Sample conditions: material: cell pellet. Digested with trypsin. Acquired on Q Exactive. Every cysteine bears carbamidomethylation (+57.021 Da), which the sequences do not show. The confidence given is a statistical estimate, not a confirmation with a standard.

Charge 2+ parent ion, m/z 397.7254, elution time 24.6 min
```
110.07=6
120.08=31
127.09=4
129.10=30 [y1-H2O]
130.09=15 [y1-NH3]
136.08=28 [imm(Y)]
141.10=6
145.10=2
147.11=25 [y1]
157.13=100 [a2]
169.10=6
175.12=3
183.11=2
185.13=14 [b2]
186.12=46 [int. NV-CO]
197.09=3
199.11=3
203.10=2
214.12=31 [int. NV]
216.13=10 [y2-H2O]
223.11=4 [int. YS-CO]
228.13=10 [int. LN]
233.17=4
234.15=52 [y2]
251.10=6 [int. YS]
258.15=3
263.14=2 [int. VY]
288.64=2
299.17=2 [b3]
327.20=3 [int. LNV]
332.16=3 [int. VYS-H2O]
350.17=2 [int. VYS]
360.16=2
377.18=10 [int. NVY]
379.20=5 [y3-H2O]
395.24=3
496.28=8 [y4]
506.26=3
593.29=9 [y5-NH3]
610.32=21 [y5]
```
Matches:
* ALNVYSK, 0.95
PTMs: none
Precursor error: +3.6 ppm
Bonds covered: 4 of 6
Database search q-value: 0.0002
Protein: Methyl-accepting transducer domain-containing protein (HMPREF9195_00031, A0AA87NP90)
Position in protein: 89-95
Order not fixed by the main ion series: A1-L2, V4-Y5